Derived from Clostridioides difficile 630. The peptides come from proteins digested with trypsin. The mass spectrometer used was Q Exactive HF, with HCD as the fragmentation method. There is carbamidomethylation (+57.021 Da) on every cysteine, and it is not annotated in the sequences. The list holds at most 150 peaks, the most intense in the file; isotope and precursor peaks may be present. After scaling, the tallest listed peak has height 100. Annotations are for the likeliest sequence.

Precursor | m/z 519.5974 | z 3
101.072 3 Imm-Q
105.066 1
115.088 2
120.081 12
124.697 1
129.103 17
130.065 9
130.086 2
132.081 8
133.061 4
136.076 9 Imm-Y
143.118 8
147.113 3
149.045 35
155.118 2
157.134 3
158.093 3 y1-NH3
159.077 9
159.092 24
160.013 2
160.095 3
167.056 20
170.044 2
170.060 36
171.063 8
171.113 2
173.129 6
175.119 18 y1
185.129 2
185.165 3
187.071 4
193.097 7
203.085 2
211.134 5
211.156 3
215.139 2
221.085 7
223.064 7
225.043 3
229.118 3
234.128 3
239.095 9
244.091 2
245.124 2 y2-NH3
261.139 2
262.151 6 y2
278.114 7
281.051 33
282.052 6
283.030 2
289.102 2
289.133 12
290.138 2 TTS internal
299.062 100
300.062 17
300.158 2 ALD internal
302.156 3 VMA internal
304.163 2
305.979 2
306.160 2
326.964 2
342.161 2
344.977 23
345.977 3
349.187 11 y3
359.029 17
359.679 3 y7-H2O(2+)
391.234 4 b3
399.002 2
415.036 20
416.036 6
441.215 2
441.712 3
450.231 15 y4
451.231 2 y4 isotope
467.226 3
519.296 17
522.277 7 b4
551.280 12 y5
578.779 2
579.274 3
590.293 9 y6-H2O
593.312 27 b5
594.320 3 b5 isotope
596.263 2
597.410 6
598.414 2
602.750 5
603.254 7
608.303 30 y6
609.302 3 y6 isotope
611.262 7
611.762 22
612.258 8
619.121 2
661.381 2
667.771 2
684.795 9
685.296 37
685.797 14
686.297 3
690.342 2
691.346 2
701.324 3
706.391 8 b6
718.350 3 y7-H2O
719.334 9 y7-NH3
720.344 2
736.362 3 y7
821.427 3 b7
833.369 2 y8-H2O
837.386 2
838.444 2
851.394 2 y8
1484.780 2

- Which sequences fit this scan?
  - KYVMALDQGTTSSR (99%)